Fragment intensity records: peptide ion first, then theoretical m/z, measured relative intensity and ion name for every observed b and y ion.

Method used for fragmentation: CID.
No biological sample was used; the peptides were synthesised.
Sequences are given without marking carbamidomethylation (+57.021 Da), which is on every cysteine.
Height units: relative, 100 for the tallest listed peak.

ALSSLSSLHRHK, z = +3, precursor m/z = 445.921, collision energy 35
147.113	1	y1
185.128	9	b2
220.640	1	y3++
272.160	1	b3
284.172	1	y2
289.169	1	y4++
345.712	1	y5++
359.193	1	b4
389.228	1	y6++
432.744	4	y7++
440.273	49	y3
472.277	1	b5
489.286	3	y8++
526.796	1	b10++
532.802	6	y9++
559.309	1	b6
576.318	100	y10++
577.332	14	y4
595.325	2	b11++
632.860	2	y11++
646.341	1	b7
690.416	1	y5
759.425	1	b8

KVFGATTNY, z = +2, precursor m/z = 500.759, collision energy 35
182.081	43	y1
228.171	17	b2
252.152	1	b5++
296.124	74	y2
302.676	1	b6++
353.200	1	b7++
375.239	40	b3
397.172	18	y3
432.261	8	b4
503.298	1	b5
569.257	6	y5
604.345	27	b6
626.278	31	y6
705.393	42	b7
773.346	40	y7
819.436	100	b8
872.415	1	y8

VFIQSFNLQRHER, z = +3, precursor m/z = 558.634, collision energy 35
175.119	6	y1
221.114	1	y3++
247.144	15	b2
299.164	4	y4++
304.162	2	y2
360.228	5	b3
363.194	1	y5++
441.220	3	y3
476.757	17	y7++
488.287	4	b4
550.291	32	y8++
575.319	2	b5
593.807	25	y9++
597.322	3	y4
617.341	3	b10++
657.837	51	y10++
685.870	3	b11++
714.379	100	y11++
722.387	1	b6
725.380	2	y5
750.391	5	b12++
787.913	14	y12++
838.464	1	y6
949.514	1	b8
952.507	1	y7
1077.573	1	b9

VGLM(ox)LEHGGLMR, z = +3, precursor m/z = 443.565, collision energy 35
157.097	9	b2
175.119	1	y1
210.125	1	y3++
267.147	1	y5++
270.181	1	b3
306.159	1	y2
335.676	5	y6++
398.705	4	b7++
400.198	5	y7++
417.217	2	b4
419.243	1	y3
427.215	3	b8++
456.740	6	y8++
476.265	1	y4
512.268	3	b10++
530.257	22	y9++
530.301	22	b5
533.286	6	y5
577.788	1	b11++
586.799	33	y10++
615.310	100	y11++
659.343	1	b6
670.345	2	y6
796.402	1	b7
799.388	1	y7
910.445	1	b9
912.472	1	y8
1023.529	1	b10
1059.507	1	y9

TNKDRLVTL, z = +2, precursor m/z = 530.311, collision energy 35
216.098	16	b2
230.114	1	b4++
233.150	49	y2
301.205	1	y5++
308.164	1	b5++
332.218	3	y3
344.193	4	b3
364.706	5	b6++
414.240	58	b7++
422.766	36	y7++
445.302	2	y4
459.220	19	b4
464.764	88	b8++
479.788	19	y8++
601.403	27	y5
615.321	6	b5
716.430	43	y6
728.405	14	b6
827.473	100	b7
844.525	32	y7
928.521	7	b8
958.568	1	y8

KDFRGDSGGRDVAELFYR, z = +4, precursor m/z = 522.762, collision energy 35
175.119	3	y1
183.104	1	b4+++
196.102	1	b3++
202.112	1	b5+++
240.454	1	b6+++
243.129	2	y3++
244.129	1	b2
269.465	1	b7+++
274.153	1	b4++
288.472	1	b8+++
299.671	2	y4++
302.664	1	b5++
307.479	1	b9+++
338.182	8	y2
360.177	6	b6++
364.192	1	y5++
390.208	1	y9+++
391.198	1	b3
397.855	2	b11+++
409.216	1	y10+++
428.223	1	y11+++
430.878	1	b12+++
432.204	1	b8++
449.245	7	y7++
457.233	2	y12+++
485.251	18	y3
495.576	3	y13+++
497.571	5	b14+++
535.266	2	b15+++
538.765	1	b10++
547.299	1	b4
566.617	1	y15+++
584.288	2	b16+++
596.279	2	b11++
598.335	12	y4
604.320	3	b5
613.320	2	y10++
615.639	100	y16+++
638.643	1	b17+++
641.831	3	y11++
645.813	1	b12++
685.347	25	y12++
719.347	3	b6
727.377	5	y5
742.860	1	y13++
745.853	6	b14++
771.371	3	y14++
798.414	1	y6
802.395	3	b15++
806.379	1	b7
849.421	1	y15++
863.401	1	b8
875.929	1	b16++
897.483	2	y7
920.422	1	b9
957.461	1	b17++
980.469	1	y17++
1012.510	1	y8
1076.523	1	b10
1168.611	1	y9
1490.698	1	b14

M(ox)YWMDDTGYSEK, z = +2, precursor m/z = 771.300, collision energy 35
276.155	4	y2
311.106	12	b2
363.187	42	y3
400.177	1	y7++
497.185	42	b3
523.211	2	y9++
526.251	14	y4
583.272	31	y5
616.250	19	y10++
628.226	23	b4
684.320	40	y6
743.253	30	b5
799.347	38	y7
858.280	18	b6
914.374	100	y8
959.327	11	b7
1016.349	7	b8
1045.414	88	y9
1179.412	29	b9
1231.494	46	y10
1266.444	7	b10
1394.557	4	y11
1395.487	9	b11

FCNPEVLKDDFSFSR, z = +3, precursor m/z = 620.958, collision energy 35
175.119	1	y1
248.629	1	y4++
262.151	1	y2
308.106	18	b2
409.219	2	y3
422.149	3	b3
494.750	1	b8++
496.251	6	y4
501.238	4	y8++
519.202	1	b4
552.263	1	b9++
557.780	3	y9++
607.314	4	y10++
609.777	6	b10++
643.320	6	y5
648.245	1	b5
671.836	2	y11++
683.311	1	b11++
720.362	51	y12++
726.827	1	b12++
747.313	2	b6
758.347	2	y6
777.383	100	y13++
800.361	1	b13++
857.399	17	y14++
860.397	2	b7
873.374	7	y7
988.492	1	b8
1001.469	1	y8
1103.519	1	b9
1114.553	1	y9
1213.621	1	y10
1218.546	1	b10
1439.717	1	y12

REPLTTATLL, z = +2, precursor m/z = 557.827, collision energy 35
245.186	9	y2
286.151	2	b2
299.171	1	b5++
346.234	4	y3
383.204	1	b3
385.214	1	b7++
417.271	2	y4
435.738	20	b8++
492.280	100	b9++
496.288	3	b4
518.318	4	y5
597.336	5	b5
619.366	2	y6
698.383	3	b6
732.450	1	y7
769.420	11	b7
829.503	2	y8
870.468	27	b8
983.552	6	b9

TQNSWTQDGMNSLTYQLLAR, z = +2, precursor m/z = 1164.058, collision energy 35
344.156	1	b3
359.240	10	y3
431.188	4	b4
472.324	24	y4
600.383	45	y5
617.268	10	b5
655.350	3	y11++
718.315	4	b6
741.375	1	y13++
763.446	62	y6
805.404	2	y14++
846.374	10	b7
855.928	4	y15++
864.494	100	y7
948.967	7	y16++
961.401	31	b8
977.578	34	y8
992.483	8	y17++
1018.422	9	b9
1049.505	23	y18++
1064.610	64	y9
1113.534	11	y19++
1149.463	18	b10
1178.653	73	y10
1263.506	13	b11
1309.693	13	y11
1350.538	12	b12
1366.715	67	y12
1463.622	12	b13
1481.742	58	y13
1564.670	3	b14
1609.800	36	y14
1710.848	67	y15
1727.733	8	b15
1855.792	7	b16
1896.927	9	y16
1968.876	7	b17
1983.959	6	y17

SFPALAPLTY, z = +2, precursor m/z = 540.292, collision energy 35
182.081	3	y1
235.108	1	b2
283.129	2	y2
332.160	1	b3
396.213	1	y3
403.198	1	b4
493.266	42	y4
516.282	81	b5
564.303	100	y5
587.319	47	b6
677.387	1	y6
684.372	1	b7
748.424	1	y7
797.456	2	b8
845.477	2	y8
898.503	7	b9

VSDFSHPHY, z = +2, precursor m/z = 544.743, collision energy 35
182.081	3	y1
187.108	1	b2
277.130	1	y4++
302.135	5	b3
319.140	60	y2
337.151	1	b6++
385.677	1	b7++
394.180	1	y6++
416.193	8	y3
449.203	1	b4
451.693	6	y7++
454.206	100	b8++
495.209	11	y8++
536.235	37	b5
553.252	1	y4
640.284	5	y5
673.294	6	b6
770.347	83	b7
787.352	3	y6
902.379	4	y7
907.406	5	b8
989.411	2	y8

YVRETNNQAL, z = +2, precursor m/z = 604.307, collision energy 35
203.139	5	y2
263.139	3	b2
325.169	1	b5++
331.198	2	y3
382.190	1	b6++
419.240	12	b3
439.212	3	b7++
445.241	4	y4
473.241	1	y8++
503.241	24	b8++
522.775	1	y9++
538.760	100	b9++
548.283	4	b4
559.283	3	y5
649.330	5	b5
660.331	1	y6
763.373	8	b6
789.374	5	y7
877.416	7	b7
945.475	11	y8
1005.475	17	b8
1044.543	1	y9
1076.512	2	b9

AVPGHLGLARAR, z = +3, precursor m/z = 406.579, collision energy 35
171.113	6	b2
175.119	1	y1
237.151	1	y4++
246.156	1	y2
268.166	1	b3
288.169	1	b6++
322.204	1	y6++
325.187	1	b4
373.221	1	b8++
378.746	1	y7++
402.257	1	y3
447.275	1	y8++
462.246	1	b5
473.294	1	y4
475.786	2	y9++
522.309	1	b11++
524.312	100	y10++
573.846	1	y11++
575.330	1	b6
586.378	1	y5
632.352	1	b7
643.400	1	y6
756.484	1	y7